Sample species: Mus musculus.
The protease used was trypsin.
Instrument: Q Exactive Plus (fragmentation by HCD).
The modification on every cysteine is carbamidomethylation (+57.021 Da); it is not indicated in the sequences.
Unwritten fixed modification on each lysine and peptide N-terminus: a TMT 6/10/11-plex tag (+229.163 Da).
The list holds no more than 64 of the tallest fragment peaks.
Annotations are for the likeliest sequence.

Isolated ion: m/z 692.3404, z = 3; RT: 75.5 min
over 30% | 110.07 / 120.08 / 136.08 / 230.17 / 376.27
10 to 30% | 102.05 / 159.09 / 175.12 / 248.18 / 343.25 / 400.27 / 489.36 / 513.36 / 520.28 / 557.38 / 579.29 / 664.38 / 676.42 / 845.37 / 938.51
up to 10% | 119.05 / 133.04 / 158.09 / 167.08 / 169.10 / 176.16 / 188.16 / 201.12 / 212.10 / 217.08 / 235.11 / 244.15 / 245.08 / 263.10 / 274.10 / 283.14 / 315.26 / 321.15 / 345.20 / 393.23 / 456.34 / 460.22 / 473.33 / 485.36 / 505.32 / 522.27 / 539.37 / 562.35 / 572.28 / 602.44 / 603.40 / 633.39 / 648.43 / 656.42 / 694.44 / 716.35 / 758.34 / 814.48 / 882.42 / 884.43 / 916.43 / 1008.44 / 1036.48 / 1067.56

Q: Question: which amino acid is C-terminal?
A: Arginine, symbol R.

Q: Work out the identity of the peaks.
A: 175.12 y1 +R, 572.28 y4 +SFY, 758.34 y6 +GE, 845.37 y7 +S, 1008.44 y8 +Y, 343.25 b1 +L, 400.27 b2 +G, 513.36 b3 +I, 676.42 b4 +Y, 938.51 b6 +FD, 1067.56 b7 +E, 158.09 y1-NH3, 321.15 y2-NH3, 315.26 a1, 485.36 a3, 648.43 a4, 217.08 int(ES), 235.11 int(SF), 245.08 int(DE), 263.10 int(FD), 274.10 int(SGE), 102.05 immonium E, 120.08 immonium F, 136.08 immonium Y, 230.17 whole tag

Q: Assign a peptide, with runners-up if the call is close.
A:
#1 LGIYFDEYSGESFYR | 90%

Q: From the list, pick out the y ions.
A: y1, y4, y6, y7 and y8.